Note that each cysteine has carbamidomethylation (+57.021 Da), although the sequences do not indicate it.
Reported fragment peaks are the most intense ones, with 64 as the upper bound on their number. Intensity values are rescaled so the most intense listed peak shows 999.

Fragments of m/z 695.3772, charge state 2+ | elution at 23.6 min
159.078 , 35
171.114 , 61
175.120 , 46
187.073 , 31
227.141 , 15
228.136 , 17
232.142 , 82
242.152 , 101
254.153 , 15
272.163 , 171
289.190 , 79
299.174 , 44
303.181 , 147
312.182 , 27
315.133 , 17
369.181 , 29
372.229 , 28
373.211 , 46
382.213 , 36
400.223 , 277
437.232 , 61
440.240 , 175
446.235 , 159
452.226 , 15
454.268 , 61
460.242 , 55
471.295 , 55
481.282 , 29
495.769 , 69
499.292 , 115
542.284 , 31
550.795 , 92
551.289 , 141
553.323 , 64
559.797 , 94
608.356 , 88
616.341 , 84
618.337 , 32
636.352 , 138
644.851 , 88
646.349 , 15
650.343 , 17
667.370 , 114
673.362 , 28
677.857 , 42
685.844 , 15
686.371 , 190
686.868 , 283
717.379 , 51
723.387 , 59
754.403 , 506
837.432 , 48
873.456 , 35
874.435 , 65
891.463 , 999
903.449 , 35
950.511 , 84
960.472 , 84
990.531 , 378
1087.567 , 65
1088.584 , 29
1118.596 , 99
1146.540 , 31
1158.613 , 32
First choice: TGLQVHSNLHAGR
Confidence: high, 99%
Mods: none
Mass error: +9.0 ppm
Intensity explained: 88%
Backbone bonds with an ion: 12 of 12
Protein's organism: Homo sapiens
Measured neutral mass: 1388.740 Da
Stretches of unproven order: none
Matched peaks: 159.078 b2, 171.114 int GL, 175.120 y1, 228.136 int QV, 232.142 y2, 242.152 int LQ, 254.153 b3-H2O, 272.163 b3, 299.174 int GLQ, 303.181 y3, 372.229 a4, 382.213 b4-H2O, 400.223 b4, 437.232 y8-H2O++, 440.240 y4, 446.235 y8++, 452.226 int QVHS, 471.295 a5, 481.282 b5-H2O, 495.769 y9++, 499.292 b5, 550.795 y10-H2O++, 551.289 y10-NH3++, 553.323 y5, 559.797 y10++, 608.356 a6, 616.341 y11++, 618.337 b6-H2O, 636.352 b6, 644.851 y12++, 650.343 y6-NH3, 667.370 y6, 686.371 p-H2O++, 686.868 p-NH3++, 723.387 b7, 754.403 y7, 837.432 b8, 873.456 y8-H2O, 874.435 y8-NH3, 891.463 y8, 950.511 b9, 990.531 y9, 1087.567 b10, 1118.596 y10, 1158.613 b11

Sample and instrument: The sample was obtained from Homo sapiens. Digestion was done with trypsin. Method used for fragmentation: HCD.